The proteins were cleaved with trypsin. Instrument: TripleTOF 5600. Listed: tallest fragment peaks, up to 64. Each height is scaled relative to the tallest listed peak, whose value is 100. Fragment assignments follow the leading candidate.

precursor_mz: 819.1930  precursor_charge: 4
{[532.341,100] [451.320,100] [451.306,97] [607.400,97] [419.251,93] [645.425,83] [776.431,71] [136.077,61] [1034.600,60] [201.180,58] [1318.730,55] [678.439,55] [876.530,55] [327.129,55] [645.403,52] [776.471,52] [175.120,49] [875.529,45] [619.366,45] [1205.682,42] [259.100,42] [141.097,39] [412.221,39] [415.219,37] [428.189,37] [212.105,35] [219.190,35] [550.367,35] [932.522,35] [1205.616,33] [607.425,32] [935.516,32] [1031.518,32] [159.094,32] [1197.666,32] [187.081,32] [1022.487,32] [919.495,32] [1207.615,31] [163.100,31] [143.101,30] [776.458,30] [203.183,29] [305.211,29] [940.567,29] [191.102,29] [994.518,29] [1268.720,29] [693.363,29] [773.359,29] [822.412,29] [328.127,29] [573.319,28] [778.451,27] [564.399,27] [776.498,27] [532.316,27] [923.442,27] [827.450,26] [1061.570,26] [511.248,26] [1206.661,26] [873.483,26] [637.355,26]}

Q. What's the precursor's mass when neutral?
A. First m/z − 1.00728, then × 4: 3272.743 Da.

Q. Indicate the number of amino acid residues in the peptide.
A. The peptide has 25 residues.

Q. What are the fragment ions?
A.
ion	m/z
y1 +K[+304.2054]	451.320
y3 +GV	607.400
y4 +A	678.439
y7 +VQE	1034.600
y8 +Y	1197.666
y9 +A	1268.720
b1 +[+304.2054]-N	419.251
b2 +I	532.341
b3 +I	645.425
b4 +M	776.458
b5 +V	875.529
b7 +GE	1061.570
b10 +SGL	1318.730
internal-PND	327.129
internal-PNDIA	511.248
imm Y	136.077
intact tag	305.211

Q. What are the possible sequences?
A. [+304.2054]-NIIMVGESGLFTPNDIAYVQEAGVK[+304.2054] (very high, 99%)